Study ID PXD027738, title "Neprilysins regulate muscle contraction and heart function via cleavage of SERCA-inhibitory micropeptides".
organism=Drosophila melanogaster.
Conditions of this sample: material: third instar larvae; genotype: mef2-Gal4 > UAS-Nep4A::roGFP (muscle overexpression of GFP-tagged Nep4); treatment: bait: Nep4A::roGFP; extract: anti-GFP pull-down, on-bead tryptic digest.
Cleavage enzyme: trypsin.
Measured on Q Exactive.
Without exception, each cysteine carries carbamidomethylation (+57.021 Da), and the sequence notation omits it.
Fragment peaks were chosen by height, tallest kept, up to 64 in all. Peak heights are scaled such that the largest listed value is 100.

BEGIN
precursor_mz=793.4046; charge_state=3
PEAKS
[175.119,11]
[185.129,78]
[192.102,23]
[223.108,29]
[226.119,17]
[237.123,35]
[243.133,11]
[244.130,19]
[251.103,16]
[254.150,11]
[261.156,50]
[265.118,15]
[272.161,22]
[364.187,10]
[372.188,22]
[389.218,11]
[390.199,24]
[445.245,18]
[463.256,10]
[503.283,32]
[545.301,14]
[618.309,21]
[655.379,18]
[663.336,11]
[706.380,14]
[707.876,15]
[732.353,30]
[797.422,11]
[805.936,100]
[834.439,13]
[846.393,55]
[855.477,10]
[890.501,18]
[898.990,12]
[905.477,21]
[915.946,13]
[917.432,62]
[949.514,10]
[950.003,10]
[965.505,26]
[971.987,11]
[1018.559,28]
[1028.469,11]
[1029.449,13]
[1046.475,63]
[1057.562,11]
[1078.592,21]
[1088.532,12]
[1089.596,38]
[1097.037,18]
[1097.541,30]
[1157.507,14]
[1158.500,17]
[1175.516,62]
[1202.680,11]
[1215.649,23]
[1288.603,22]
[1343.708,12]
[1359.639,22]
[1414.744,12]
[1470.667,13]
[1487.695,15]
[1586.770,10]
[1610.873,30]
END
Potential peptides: {"YTDTTSVPVAQHLTNTVFIDR": "99%"}
PTMs: none
Chemical formula: C105H164N28O35
Calculated mass: 2377.1914 Da
Precursor error: +0.2 ppm
Share of listed intensity explained: 23%
Backbone bonds with an ion: 11 of 20
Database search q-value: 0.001
Taxon: Drosophila melanogaster
Residues the ladder does not order: Y1-T2, D3-T4, P8-V9, T14-D20
Fragment matches: y1 175.119 | y8 965.505 | y9 1078.592 | y10 1215.649 | y11 1343.708 | y12 1414.744 | y12²⁺ 707.876 | y14 1610.873 | y14²⁺ 805.936 | y15²⁺ 855.477 | y16²⁺ 898.990 | y17²⁺ 949.514 | b2 265.118 | y14-NH3²⁺ 797.422 | a2 237.123
Likely co-fragmented peptide: LASYLDKVQALEEANNDLENK [z=3] - b2 185.129 | y2 261.156 | b3 272.161 | y3 390.199 | y4 503.283 | y5 618.309 | b6 663.336 | y6 732.353 | y7 846.393 | b8 890.501 | y8 917.432 | b9 1018.559 | y9 1046.475 | b10 1089.596 | y10 1175.516 | b11 1202.680 | y11 1288.603 | y12 1359.639 | y13 1487.695 | y14 1586.770